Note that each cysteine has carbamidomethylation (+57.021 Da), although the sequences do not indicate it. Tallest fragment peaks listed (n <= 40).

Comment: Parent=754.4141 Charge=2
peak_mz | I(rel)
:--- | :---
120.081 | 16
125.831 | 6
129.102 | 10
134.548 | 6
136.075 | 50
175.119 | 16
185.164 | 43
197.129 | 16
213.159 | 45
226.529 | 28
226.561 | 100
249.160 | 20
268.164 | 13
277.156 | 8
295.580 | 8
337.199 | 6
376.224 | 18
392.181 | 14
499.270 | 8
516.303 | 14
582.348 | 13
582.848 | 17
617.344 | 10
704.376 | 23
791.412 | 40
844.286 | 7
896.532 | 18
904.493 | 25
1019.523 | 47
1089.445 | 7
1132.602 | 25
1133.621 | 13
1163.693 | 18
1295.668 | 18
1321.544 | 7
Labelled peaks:
175.119: y1 +R
516.303: y4 +PLM
617.344: y5 +T
704.376: y6 +S
791.412: y7 +S
904.493: y8 +L
1019.523: y9 +D
1132.602: y10 +L
1295.668: y11 +Y
213.159: b2 +LV
376.224: b3 +Y
499.270: y4-NH3
185.164: a2
249.160: internal YL-CO
277.156: internal YL
392.181: internal YLD
136.075: imm Y
Putative IDs: {"LVYLDLSSTPLMR": "99%"}
Mods: none | Molecular formula: C68H114N16O20S | Monoisotopic mass: 1506.8116 Da | Precursor mass error: +1.4 ppm | Intensity explained: 58% | Bonds covered: 9 of 12 | Protein match: Uncharacterized protein (FOMPIDRAFT_1138867, S8EN94) | Location: 501-513 | Observed mass: 1506.814 Da | Residues whose order the peaks leave open: L1-V2, P10-M12

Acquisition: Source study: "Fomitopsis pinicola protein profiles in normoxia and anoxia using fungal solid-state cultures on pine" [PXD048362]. The origin of the sample is Fomitopsis pinicola. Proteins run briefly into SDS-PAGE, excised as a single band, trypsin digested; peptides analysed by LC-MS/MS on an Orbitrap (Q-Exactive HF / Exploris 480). Proteins were subjected to digestion with trypsin. The mass spectrometer was Orbitrap Exploris 480.